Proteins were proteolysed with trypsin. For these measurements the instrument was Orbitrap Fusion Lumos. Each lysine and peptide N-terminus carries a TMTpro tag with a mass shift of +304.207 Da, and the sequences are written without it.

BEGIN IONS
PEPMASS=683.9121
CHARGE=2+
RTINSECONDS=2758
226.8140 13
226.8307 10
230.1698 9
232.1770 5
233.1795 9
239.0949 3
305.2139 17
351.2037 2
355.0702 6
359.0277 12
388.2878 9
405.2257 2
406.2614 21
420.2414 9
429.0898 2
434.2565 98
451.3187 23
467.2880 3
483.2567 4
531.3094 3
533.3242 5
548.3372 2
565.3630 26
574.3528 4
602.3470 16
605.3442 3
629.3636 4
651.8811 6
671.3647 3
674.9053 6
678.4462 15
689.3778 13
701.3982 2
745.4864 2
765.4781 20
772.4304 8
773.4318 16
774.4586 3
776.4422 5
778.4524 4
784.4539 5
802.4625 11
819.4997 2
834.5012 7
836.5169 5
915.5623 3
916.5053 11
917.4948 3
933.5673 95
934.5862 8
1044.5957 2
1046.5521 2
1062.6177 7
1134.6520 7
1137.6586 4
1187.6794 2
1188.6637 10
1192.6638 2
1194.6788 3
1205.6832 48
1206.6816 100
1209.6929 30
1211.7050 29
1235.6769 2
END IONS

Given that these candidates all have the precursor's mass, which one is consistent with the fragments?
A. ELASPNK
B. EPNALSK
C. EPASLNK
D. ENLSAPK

Option C: EPASLNK. The number of matched b and y ions is 7 for A, 7 for B, 13 for C and 5 for D.

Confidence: confident, 99%
Fragment ions:
305.21 whole tag
406.26 a1
434.26 b1
451.32 y1
467.29 y6++
483.26 internal PASLN
531.31 b2
548.34 y2-NH3
565.36 y2
574.35 a3
602.35 b3
671.36 b4-H2O
674.91 p-H2O++
678.45 y3
689.38 b4
765.48 y4
784.45 b5-H2O
802.46 b5
836.52 y5
915.56 y6-H2O
916.51 b6
933.57 y6